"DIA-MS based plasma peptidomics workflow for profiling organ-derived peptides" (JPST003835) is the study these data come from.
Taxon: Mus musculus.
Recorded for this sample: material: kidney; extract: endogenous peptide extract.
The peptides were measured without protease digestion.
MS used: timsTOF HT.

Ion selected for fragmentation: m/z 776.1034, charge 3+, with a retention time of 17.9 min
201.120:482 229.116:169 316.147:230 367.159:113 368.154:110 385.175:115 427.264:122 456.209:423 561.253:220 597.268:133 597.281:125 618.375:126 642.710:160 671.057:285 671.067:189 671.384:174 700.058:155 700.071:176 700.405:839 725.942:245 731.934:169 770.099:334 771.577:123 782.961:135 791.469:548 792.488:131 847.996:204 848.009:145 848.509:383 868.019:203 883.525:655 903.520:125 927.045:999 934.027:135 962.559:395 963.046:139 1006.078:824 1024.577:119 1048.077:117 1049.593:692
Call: DLSSASAIMGNAKVKAHGKKVIT
Conf.: probable, 90%
PTMs: none; Elemental formula: C100H176N30O31S; Precursor mass error: +1.9 ppm; Backbone bonds with an ion: 9 of 22; Observed mass: 2325.288 Da
Peaks accounted for: 927.045 (y18++); 1006.078 (y20++); 1049.593 (y21++); 883.525 (y17++); 791.469 (y15++); 201.120 (a2); 456.209 (b5-H2O); 962.559 (y19++); 770.099 (p-H2O+++); 671.057 (y20+++); 725.942 (y14++); 316.147 (b3); 561.253 (b6); 229.116 (b2); 848.009 (y16++); 782.961 (y15-NH3++); 427.264 (y8++); 385.175 (b4-H2O)